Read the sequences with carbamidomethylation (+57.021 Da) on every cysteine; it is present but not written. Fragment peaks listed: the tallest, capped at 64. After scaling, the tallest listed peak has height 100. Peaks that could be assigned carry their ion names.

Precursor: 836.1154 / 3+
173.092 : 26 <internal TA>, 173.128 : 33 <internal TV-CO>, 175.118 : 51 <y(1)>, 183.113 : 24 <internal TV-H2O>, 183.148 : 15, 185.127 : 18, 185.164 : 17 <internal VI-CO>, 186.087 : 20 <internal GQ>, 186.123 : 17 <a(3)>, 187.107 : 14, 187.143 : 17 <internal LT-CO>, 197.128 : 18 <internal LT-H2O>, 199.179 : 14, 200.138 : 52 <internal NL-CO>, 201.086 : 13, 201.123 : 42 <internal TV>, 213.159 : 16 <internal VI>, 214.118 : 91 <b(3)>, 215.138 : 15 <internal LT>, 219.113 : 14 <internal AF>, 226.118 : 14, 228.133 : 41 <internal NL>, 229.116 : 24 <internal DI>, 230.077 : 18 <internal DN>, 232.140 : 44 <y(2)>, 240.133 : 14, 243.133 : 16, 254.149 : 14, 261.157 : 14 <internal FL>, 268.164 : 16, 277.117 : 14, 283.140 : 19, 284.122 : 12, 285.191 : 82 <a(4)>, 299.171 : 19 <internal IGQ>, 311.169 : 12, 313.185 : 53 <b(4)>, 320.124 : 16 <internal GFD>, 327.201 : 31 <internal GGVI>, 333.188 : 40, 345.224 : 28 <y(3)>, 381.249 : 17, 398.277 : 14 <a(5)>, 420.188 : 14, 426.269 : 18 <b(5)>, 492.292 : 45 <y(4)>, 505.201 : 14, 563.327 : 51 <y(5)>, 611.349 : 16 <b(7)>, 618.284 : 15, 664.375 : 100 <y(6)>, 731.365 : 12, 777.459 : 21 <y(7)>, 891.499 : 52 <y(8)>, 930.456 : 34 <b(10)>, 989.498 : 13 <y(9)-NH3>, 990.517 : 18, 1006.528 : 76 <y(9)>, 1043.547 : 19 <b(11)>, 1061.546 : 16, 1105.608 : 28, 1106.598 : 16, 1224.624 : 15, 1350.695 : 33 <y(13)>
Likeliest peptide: VGGVIGQGFDILGSTVDNLTAFLGR
Assignment confidence: low
Not ruled out: VGGVIGQGFDIIGSTVDNLTAFLGR [low]
I/L variants: identical fragment masses.

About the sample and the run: The proteins had been digested by trypsin. Fragment ions were generated by HCD.